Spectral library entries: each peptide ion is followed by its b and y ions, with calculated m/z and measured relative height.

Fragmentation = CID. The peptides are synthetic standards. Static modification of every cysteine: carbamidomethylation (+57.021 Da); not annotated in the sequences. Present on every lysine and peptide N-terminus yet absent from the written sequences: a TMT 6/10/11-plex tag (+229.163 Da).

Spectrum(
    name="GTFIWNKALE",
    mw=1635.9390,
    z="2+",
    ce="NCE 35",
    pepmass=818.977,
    mzs=[287.192, 388.239, 535.308, 648.392, 653.390, 675.885, 689.440, 745.450, 803.482, 834.471, 948.514, 989.562, 1102.646, 1249.714, 1350.762],
    intensities=[4, 6, 17, 25, 50, 2, 90, 100, 15, 7, 7, 27, 9, 8, 3],
    annotation=["b1", "b2", "b3", "b4", "b7++", "y9++", "y4", "b9++", "y5", "b5", "b6", "y6", "y7", "y8", "y9"]
)

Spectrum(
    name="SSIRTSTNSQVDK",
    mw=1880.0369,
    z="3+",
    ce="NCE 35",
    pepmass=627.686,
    mzs=[317.202, 337.213, 376.276, 387.737, 404.234, 431.253, 460.256, 481.777, 491.303, 517.318, 538.799, 582.315, 590.371, 604.820, 646.344, 673.419, 682.870, 695.878, 718.430, 739.412, 753.391, 774.467, 782.928, 805.462, 919.505, 962.547, 1020.552, 1076.590, 1107.584, 1208.632, 1291.680],
    intensities=[2, 3, 48, 1, 4, 2, 1, 2, 24, 6, 7, 9, 25, 2, 24, 3, 3, 13, 6, 5, 100, 1, 7, 7, 3, 1, 1, 2, 1, 1, 1],
    annotation=["b1", "b4++", "y1", "b5++", "b2", "b6++", "y6++", "b7++", "y2", "b3", "b8++", "b9++", "y3", "y9++", "b10++", "b4", "y10++", "b11++", "y4", "y11++", "b12++", "b5", "y12++", "y5", "y6", "b7", "y7", "b8", "y8", "y9", "b10"]
)

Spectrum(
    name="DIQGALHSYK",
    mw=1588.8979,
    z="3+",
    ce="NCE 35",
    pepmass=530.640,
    mzs=[345.197, 376.276, 382.219, 438.761, 458.281, 474.279, 482.774, 502.790, 539.339, 586.340, 607.822, 623.361, 626.371, 643.361, 714.398, 763.430, 827.482, 876.514],
    intensities=[5, 20, 44, 4, 3, 3, 34, 5, 42, 4, 2, 6, 100, 13, 43, 17, 81, 1],
    annotation=["b1", "y1", "y4++", "y5++", "b2", "y6++", "b7++", "y7++", "y2", "b3", "b9++", "y9++", "y3", "b4", "b5", "y4", "b6", "y5"]
)

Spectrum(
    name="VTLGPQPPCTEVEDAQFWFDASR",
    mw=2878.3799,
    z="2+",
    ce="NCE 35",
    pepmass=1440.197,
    mzs=[430.286, 448.215, 543.370, 595.283, 600.392, 697.445, 781.363, 825.503, 922.556, 928.431, 979.423, 1019.609, 1027.949, 1056.490, 1091.979, 1127.527, 1140.505, 1169.016, 1179.639, 1225.558, 1242.554, 1276.082, 1280.687, 1371.596, 1409.730, 1470.665, 1508.798, 1599.707, 1637.841, 1700.755, 1752.868, 1823.905, 1860.786, 1951.963, 1957.839],
    intensities=[5, 2, 16, 5, 19, 2, 12, 56, 3, 23, 2, 6, 48, 8, 1, 100, 2, 6, 4, 4, 22, 3, 4, 12, 12, 13, 5, 6, 9, 8, 43, 4, 7, 6, 13],
    annotation=["b2", "y4", "b3", "y5", "b4", "b5", "y6", "b6", "b7", "y7", "y16++", "b8", "y17++", "y8", "y18++", "y9", "y19++", "y20++", "b9", "y21++", "y10", "y22++", "b10", "y11", "b11", "y12", "b12", "y13", "b13", "y14", "b14", "b15", "y15", "b16", "y16"]
)

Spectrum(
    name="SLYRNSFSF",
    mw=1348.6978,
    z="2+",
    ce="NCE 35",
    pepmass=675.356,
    mzs=[253.118, 317.202, 375.229, 400.187, 430.286, 432.250, 460.717, 475.766, 487.219, 549.301, 592.817, 593.350, 601.262, 749.451, 757.363, 863.494, 920.426, 950.526, 1033.510, 1097.594, 1184.626],
    intensities=[6, 6, 9, 1, 9, 8, 1, 10, 3, 18, 53, 44, 100, 4, 4, 1, 9, 1, 10, 4, 1],
    annotation=["y2", "b1", "b4++", "y3", "b2", "b5++", "y7++", "b6++", "y4", "b7++", "b8++", "b3", "y5", "b4", "y6", "b5", "y7", "b6", "y8", "b7", "b8"]
)

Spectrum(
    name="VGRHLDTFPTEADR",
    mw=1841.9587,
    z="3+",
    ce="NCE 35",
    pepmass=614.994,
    mzs=[175.119, 271.684, 329.239, 340.214, 344.667, 361.183, 386.260, 396.756, 418.201, 454.269, 490.226, 504.793, 542.361, 578.327, 582.780, 591.273, 626.854, 651.310, 677.377, 688.326, 741.899, 757.871, 777.417, 835.394, 907.531, 936.442, 1051.469, 1155.647, 1164.553, 1301.612],
    intensities=[4, 3, 2, 3, 3, 11, 2, 6, 8, 100, 2, 8, 7, 22, 2, 2, 1, 6, 5, 22, 32, 4, 8, 78, 4, 43, 4, 4, 1, 1],
    annotation=["y1", "b3++", "b1", "b4++", "y6++", "y3", "b2", "b5++", "y7++", "b6++", "y4", "b7++", "b3", "b8++", "y10++", "y5", "b9++", "y11++", "b10++", "y6", "b11++", "y13++", "b12++", "y7", "b6", "y8", "y9", "b8", "y10", "y11"]
)

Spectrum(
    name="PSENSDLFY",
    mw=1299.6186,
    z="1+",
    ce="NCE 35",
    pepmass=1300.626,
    mzs=[414.255, 543.298, 657.341, 744.373, 859.399, 972.484, 1119.552],
    intensities=[2, 7, 8, 6, 100, 46, 66],
    annotation=["b2", "b3", "b4", "b5", "b6", "b7", "b8"]
)

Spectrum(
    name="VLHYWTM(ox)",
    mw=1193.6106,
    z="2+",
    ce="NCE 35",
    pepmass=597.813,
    mzs=[267.101, 329.239, 371.726, 433.697, 442.323, 453.180, 464.766, 515.290, 579.382, 616.244, 742.445, 753.302, 866.387, 928.524, 1029.572],
    intensities=[38, 5, 19, 2, 24, 24, 46, 100, 66, 10, 71, 4, 2, 69, 11],
    annotation=["y2", "b1", "b4++", "y6++", "b2", "y3", "b5++", "b6++", "b3", "y4", "b4", "y5", "y6", "b5", "b6"]
)

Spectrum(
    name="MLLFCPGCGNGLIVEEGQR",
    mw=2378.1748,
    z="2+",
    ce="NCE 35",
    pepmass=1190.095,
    mzs=[360.199, 361.211, 474.295, 489.242, 586.307, 587.379, 618.284, 717.353, 734.447, 743.359, 823.375, 830.437, 894.478, 896.909, 943.521, 953.451, 991.531, 1000.542, 1048.552, 1114.585, 1171.607, 1208.583, 1265.604, 1331.637, 1379.647, 1388.659, 1436.669, 1485.711, 1549.753, 1645.742, 1662.837, 1761.905, 1792.811, 1890.948, 1905.895],
    intensities=[5, 5, 30, 11, 2, 44, 7, 14, 31, 6, 2, 7, 45, 2, 4, 2, 3, 13, 3, 7, 18, 4, 4, 7, 8, 7, 3, 100, 12, 35, 14, 5, 19, 12, 7],
    annotation=["y3", "b1", "b2", "y4", "y11++", "b3", "y5", "y6", "b4", "y14++", "y15++", "y7", "b5", "y16++", "y8", "y17++", "b6", "y9", "b7", "y10", "y11", "b8", "b9", "y12", "b10", "y13", "b11", "y14", "b12", "y15", "b13", "b14", "y16", "b15", "y17"]
)

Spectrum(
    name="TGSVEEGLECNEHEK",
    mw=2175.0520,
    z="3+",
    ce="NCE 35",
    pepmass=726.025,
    mzs=[321.692, 331.218, 376.276, 386.214, 388.239, 443.235, 475.271, 505.318, 523.250, 574.340, 587.772, 642.377, 644.314, 672.824, 703.382, 737.346, 771.420, 801.867, 832.425, 836.378, 851.401, 885.463, 889.446, 894.917, 900.899, 923.428, 1002.531, 1045.493, 1131.573, 1174.536, 1291.604, 1344.641, 1405.647, 1473.684, 1534.689],
    intensities=[30, 6, 63, 9, 3, 5, 12, 100, 37, 24, 18, 90, 12, 42, 50, 4, 22, 6, 47, 44, 7, 27, 66, 3, 50, 17, 56, 22, 60, 10, 10, 4, 8, 1, 18],
    annotation=["y3++", "b1", "y1", "y4++", "b2", "y5++", "b3", "y2", "y6++", "b4", "y7++", "y3", "y8++", "y9++", "b5", "y10++", "y4", "y11++", "b6", "b13++", "y12++", "y5", "b7", "y13++", "b14++", "y14++", "b8", "y6", "b9", "y7", "b10", "y9", "b11", "y10", "b12"]
)

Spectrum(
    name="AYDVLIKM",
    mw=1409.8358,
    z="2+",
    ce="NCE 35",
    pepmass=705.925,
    mzs=[301.207, 464.271, 507.316, 579.298, 620.400, 631.400, 678.366, 733.484, 791.450, 832.553, 904.534, 947.580, 1110.643],
    intensities=[13, 10, 35, 100, 24, 81, 27, 23, 32, 81, 26, 17, 22],
    annotation=["b1", "b2", "y2", "b3", "y3", "b7++", "b4", "y4", "b5", "y5", "b6", "y6", "y7"]
)